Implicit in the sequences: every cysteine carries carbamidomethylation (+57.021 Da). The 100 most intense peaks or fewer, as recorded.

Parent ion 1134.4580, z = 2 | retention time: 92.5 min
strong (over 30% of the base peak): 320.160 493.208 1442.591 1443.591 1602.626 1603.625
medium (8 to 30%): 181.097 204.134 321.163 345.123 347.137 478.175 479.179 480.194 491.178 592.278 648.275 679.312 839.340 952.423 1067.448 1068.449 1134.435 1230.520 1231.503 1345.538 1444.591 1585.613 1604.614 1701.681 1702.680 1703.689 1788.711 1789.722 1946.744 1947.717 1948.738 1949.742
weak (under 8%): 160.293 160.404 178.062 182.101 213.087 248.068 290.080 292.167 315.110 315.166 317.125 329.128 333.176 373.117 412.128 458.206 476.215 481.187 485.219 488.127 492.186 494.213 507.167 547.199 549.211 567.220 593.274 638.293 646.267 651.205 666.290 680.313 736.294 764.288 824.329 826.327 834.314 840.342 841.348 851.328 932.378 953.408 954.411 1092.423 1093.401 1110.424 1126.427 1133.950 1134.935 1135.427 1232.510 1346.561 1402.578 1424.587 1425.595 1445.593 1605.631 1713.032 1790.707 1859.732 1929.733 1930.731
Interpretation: YK(fo)CSVCPDYDLCSVCEGK, probability 80%; or (fo)-YKCSVCPDYDLCSVCEGK, probability 5%
Too few site-determining ions to place the modification firmly.
Protein: Sequestosome-1 (SQSTM1, Q13501)
Taxon: Homo sapiens
Measured neutral mass: 2266.901 Da
Peak identities (best match):
- y(2), 204.134
- internal PD, 213.087
- internal CS, 248.068
- internal CE, 290.080
- a(2), 292.167
- y(3)-H2O, 315.166
- internal K(fo)C, 317.125
- b(2), 320.160
- b(2) M+1, 321.163
- internal CSV-H2O, 329.128
- y(3), 333.176
- internal CSV, 347.137
- internal CPD, 373.117
- b(3), 480.194
- internal PDYD, 491.178
- internal PDYD M+1, 492.186
- y(4), 493.208
- y(4) M+1, 494.213
- internal CSVC, 507.167
- b(4)-H2O, 549.211
- b(4), 567.220
- y(5), 592.278
- a(5), 638.293
- b(5)-H2O, 648.275
- b(5), 666.290
- y(6), 679.312
- y(6) M+1, 680.313
- internal PDYDLC, 764.288
- b(6), 826.327
- y(7), 839.340
- y(7) M+1, 840.342
- y(7) M+2, 841.348
- y(8), 952.423
- y(9), 1067.448
- y(9) M+1, 1068.449
- y(10), 1230.520
- y(11), 1345.538
- y(12)-H2O, 1424.587
- y(12)-H2O M+1, 1425.595
- y(12), 1442.591
- y(12) M+1, 1443.591
- y(12) M+2, 1444.591
- y(12) M+3, 1445.593
- y(13)-NH3, 1585.613
- y(13), 1602.626
- y(13) M+1, 1603.625
- y(14), 1701.681
- y(14) M+1, 1702.680
- y(14) M+2, 1703.689
- y(15), 1788.711
- y(15) M+1, 1789.722

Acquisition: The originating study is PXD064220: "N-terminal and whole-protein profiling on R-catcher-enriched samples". Sampled organism(s): Homo sapiens. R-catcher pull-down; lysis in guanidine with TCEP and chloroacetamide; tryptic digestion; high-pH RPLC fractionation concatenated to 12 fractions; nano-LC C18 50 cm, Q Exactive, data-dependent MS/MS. Recorded for this sample: material: cell line lysate, R-catcher-enriched proteins; treatment: R-catcher pull-down (N-terminal arginylation binder); extract: whole-protein tryptic digest, high-pH RPLC fractionated; fraction: high-pH fraction 08. Digestion of the proteins employed trypsin. MS2 spectra: HCD, acquired on Q Exactive.